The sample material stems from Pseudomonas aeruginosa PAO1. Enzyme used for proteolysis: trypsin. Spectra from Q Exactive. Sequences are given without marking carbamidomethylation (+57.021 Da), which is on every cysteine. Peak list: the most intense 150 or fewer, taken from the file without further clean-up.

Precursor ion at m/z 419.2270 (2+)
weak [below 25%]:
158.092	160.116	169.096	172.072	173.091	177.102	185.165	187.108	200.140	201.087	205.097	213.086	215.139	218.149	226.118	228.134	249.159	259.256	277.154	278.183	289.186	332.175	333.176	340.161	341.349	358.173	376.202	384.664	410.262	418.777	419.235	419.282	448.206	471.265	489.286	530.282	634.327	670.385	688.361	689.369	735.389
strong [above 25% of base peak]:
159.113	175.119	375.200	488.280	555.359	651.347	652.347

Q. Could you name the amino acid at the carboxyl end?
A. Arginine, written R.

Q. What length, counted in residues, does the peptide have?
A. Residue count: 7.

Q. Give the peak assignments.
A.
mz,ion
175.12,y1 +R
375.20,y3 +AE
488.28,y4 +L
651.35,y5 +Y
187.11,b2 +SV
158.09,y1-17
358.17,y3-17
169.10,b2-18
159.11,a2
173.09,internal AE-28
201.09,internal AE
249.16,internal YL-28
277.15,internal YL
160.12,a2 13C
376.20,y3 13C
489.29,y4 13C
652.35,y5 13C

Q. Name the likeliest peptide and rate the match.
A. SVYLAER [0.95]